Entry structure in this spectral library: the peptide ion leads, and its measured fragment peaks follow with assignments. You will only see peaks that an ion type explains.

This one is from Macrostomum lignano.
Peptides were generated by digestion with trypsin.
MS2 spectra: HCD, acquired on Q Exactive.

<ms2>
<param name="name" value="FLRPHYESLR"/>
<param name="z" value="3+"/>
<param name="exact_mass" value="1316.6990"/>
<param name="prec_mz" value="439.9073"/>
<mz_array>102.056 110.072 112.087 120.081 136.076 158.093 173.129 175.119 201.124 233.165 270.193 326.190 375.235 451.231 486.267 504.277 520.768 529.282 585.824 623.380 651.374 667.342 901.454</mz_array>
<intensity_array>74 223 25 999 461 37 69 202 38 62 32 42 94 29 34 113 41 61 118 50 97 83 32</intensity_array>
<ann>"Imm-E" "Imm-H" "Imm-R-NH3" "Imm-F" "Imm-Y" "y(1)-NH3" "internal-SL-CO" "y(1)" "internal-SL" "a(2)" "y(2)-H2O" "b(5)^2" "y(3)" "y(7)^2" "y(4)-H2O" "y(4)" "y(8)-NH3^2" "y(8)^2" "y(9)^2" "a(5)" "b(5)" "y(5)" "y(7)"</ann>
</ms2>
Match probability: 0.99

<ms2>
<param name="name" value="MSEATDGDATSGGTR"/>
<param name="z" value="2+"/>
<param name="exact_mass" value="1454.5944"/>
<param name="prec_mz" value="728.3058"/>
<mz_array>102.055 104.053 145.097 155.082 173.093 175.119 183.077 189.087 191.085 199.072 201.070 201.087 217.082 219.080 270.109 288.119 330.112 333.188 348.122 389.167 390.211 391.166 401.149 419.160 477.242 502.197 545.741 578.289 649.327 764.356 821.375 918.390 936.404 1019.438 1037.451 1090.467 1108.489 1219.512 1237.528 1324.561</mz_array>
<intensity_array>278 603 65 66 178 306 55 134 356 148 520 127 431 530 179 501 911 54 494 59 254 43 70 192 373 45 41 477 682 256 999 48 977 43 940 115 565 67 173 56</intensity_array>
<ann>"Imm-E" "Imm-M" "internal-AT-CO" "internal-AT-H2O" "internal-AT" "y(1)" "internal-EA-H2O" "internal-TS" "a(2)" "internal-SE-H2O" "b(2)-H2O" "internal-EA" "internal-SE" "b(2)" "internal-SEA-H2O" "internal-SEA" "b(3)-H2O" "y(3)" "b(3)" "internal-SEAT" "y(4)" "a(4)" "b(4)-H2O" "b(4)" "y(5)" "b(5)-H2O" "y(12)-H2O^2" "y(6)" "y(7)" "y(8)" "y(9)" "y(10)-H2O" "y(10)" "y(11)-H2O" "y(11)" "y(12)-H2O" "y(12)" "y(13)-H2O" "y(13)" "y(14)"</ann>
</ms2>
Match probability: 0.99

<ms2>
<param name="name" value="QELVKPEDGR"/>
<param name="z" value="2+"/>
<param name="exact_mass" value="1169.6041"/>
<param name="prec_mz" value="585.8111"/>
<mz_array>101.071 102.055 175.119 230.114 232.141 240.098 241.082 258.109 347.168 351.182 353.182 354.166 371.193 452.251 573.264 576.805 577.297 701.359 800.427 913.514</mz_array>
<intensity_array>90 80 164 131 768 208 78 310 86 83 213 175 329 125 999 249 106 536 276 263</intensity_array>
<ann>"a(1)" "Imm-E" "y(1)" "a(2)" "y(2)" "b(2)-H2O" "b(2)-NH3" "b(2)" "y(3)" "y(6)^2" "b(3)-H2O" "b(3)-NH3" "b(3)" "b(4)-H2O" "y(5)" "parent-H2O^2" "parent-NH3^2" "y(6)" "y(7)" "y(8)"</ann>
</ms2>
Match probability: 0.99

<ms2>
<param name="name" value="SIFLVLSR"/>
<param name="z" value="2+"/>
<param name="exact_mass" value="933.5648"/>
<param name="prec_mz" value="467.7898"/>
<mz_array>120.081 173.128 175.119 201.123 262.151 330.181 348.191 360.228 374.243 375.234 443.265 461.275 474.303 587.387 734.455</mz_array>
<intensity_array>584 999 128 275 62 150 191 50 51 127 174 102 329 226 572</intensity_array>
<ann>"Imm-F" "a(2)" "y(1)" "b(2)" "y(2)" "b(3)-H2O" "b(3)" "internal-FLV" "internal-IFL" "y(3)" "b(4)-H2O" "b(4)" "y(4)" "y(5)" "y(6)"</ann>
</ms2>
Match probability: 0.99

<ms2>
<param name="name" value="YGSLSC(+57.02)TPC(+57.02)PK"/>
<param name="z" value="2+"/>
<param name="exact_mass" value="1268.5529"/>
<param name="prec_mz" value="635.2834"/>
<mz_array>129.102 130.086 133.043 136.076 147.113 173.129 193.097 201.123 221.092 226.155 230.096 244.165 258.091 290.113 308.124 404.196 501.249 516.237 602.296 762.330 849.359 962.439 1049.470 1106.495</mz_array>
<intensity_array>144 75 102 999 24 213 124 80 405 65 25 303 149 219 320 49 324 41 101 73 325 52 46 82</intensity_array>
<ann>"y(1)-H2O" "y(1)-NH3" "Imm-C(cam)" "Imm-Y" "y(1)" "internal-SL-CO" "a(2)" "internal-SL" "b(2)" "y(2)-H2O" "internal-PC(+57.02)-CO" "y(2)" "internal-PC(+57.02)" "b(3)-H2O" "b(3)" "y(3)" "y(4)" "y(9)-H2O^2" "y(5)" "y(6)" "y(7)" "y(8)" "y(9)" "y(10)"</ann>
</ms2>
Match probability: 0.99

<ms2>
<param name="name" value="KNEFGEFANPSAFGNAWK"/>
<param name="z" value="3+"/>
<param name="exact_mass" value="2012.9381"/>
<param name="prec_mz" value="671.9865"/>
<mz_array>120.081 129.102 130.086 147.113 157.097 159.092 167.081 185.092 186.087 333.192 372.188 489.246 575.293 705.322 722.361 793.400 852.387 880.433 923.422 977.486</mz_array>
<intensity_array>999 267 86 108 140 189 87 78 70 145 42 176 115 220 128 125 121 190 87 164</intensity_array>
<ann>"Imm-F" "y(1)-H2O" "y(1)-NH3" "y(1)" "internal-PS-CO" "Imm-W" "internal-PS-H2O" "internal-PS" "internal-AN" "y(2)" "b(3)" "y(9)^2" "y(5)" "b(6)" "y(6)" "y(7)" "b(7)" "y(8)" "b(8)" "y(9)"</ann>
</ms2>
Match probability: 0.99